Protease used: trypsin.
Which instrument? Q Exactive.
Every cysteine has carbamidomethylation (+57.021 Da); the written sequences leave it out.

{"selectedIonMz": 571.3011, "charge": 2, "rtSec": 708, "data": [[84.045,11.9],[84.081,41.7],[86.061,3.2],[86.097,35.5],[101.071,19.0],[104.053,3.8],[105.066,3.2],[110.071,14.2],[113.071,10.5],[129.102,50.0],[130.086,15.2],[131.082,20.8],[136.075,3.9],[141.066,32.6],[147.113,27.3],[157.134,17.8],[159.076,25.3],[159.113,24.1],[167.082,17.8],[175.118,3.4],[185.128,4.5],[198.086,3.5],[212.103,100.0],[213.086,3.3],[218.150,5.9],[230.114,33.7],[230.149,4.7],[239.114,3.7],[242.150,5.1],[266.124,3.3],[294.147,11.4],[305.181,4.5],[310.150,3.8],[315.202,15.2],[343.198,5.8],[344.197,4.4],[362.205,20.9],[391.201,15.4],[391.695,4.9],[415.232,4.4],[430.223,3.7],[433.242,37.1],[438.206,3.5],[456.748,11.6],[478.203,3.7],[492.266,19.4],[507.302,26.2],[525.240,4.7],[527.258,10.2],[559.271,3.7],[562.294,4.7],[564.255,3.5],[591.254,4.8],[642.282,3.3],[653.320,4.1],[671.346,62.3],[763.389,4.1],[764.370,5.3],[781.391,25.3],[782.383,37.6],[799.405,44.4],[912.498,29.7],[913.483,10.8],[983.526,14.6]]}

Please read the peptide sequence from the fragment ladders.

The precursor at m/z 571.3011 with charge 2+ has a neutral mass of 1140.588 Da.

Stepping through the y ions from the C-terminus, beginning from water plus a proton (19.018):
y1 147.113: +128.095 = K
y2 218.150: +71.037 = A
y3 305.181: +87.031 = S
y4 362.205: +57.024 = G
y5 433.242: +71.037 = A
y7 671.346: +238.104 = possibly H + T (order not shown)
y8 799.405: +128.059 = Q
y9 912.498: +113.093 = L/I
y10 983.526: +71.028 = A
Step from the last y ion to MH+: 158.07 = possibly A + S, or G + T (order not shown)

Starting from a proton (1.007), the b series reads from the N-terminus:
b2 159.076: +158.069 = possibly A + S, or G + T (order not shown)
b3 230.114: +71.038 = A
b4 343.198: +113.084 = L/I

Combined: <gap 158.069>ALQ<gap 238.104>AGSAK. These steps give only the mass of each gap. Read L as L or I.

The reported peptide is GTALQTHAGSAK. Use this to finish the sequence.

158.069: GT, 158.069 by calculation
238.104: TH, 238.107 by calculation
The peptide's calculated mass is 1140.589 Da.

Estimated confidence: 99%
Fragment ions: 84.045 -> imm(Q-NH3), 84.081 -> imm(K-NH3), 86.097 -> imm(L/I), 101.071 -> imm(Q), 110.071 -> imm(H), 129.102 -> y1-H2O+, 130.086 -> y1-NH3+, 131.082 -> a2+, 141.066 -> b2-H2O+, 147.113 -> y1+, 157.134 -> int(AL-CO), 159.076 -> b2+, 185.128 -> int(AL), 212.103 -> b3-H2O+, 218.150 -> y2+, 230.114 -> b3+, 239.114 -> int(TH), 242.150 -> int(LQ), 266.124 -> int(HAG), 305.181 -> y3+, 310.150 -> int(THA), 315.202 -> a4+, 343.198 -> b4+, 344.197 -> y4-H2O+, 362.205 -> y4+, 391.201 -> y8-H2O++, 391.695 -> y8-NH3++, 415.232 -> y5-H2O+, 433.242 -> y5+, 438.206 -> int(QTHA), 456.748 -> y9++, 492.266 -> y10++, 562.294 -> precursor-H2O++, 671.346 -> y7+, 781.391 -> y8-H2O+, 782.383 -> y8-NH3+, 799.405 -> y8+, 912.498 -> y9+, 983.526 -> y10+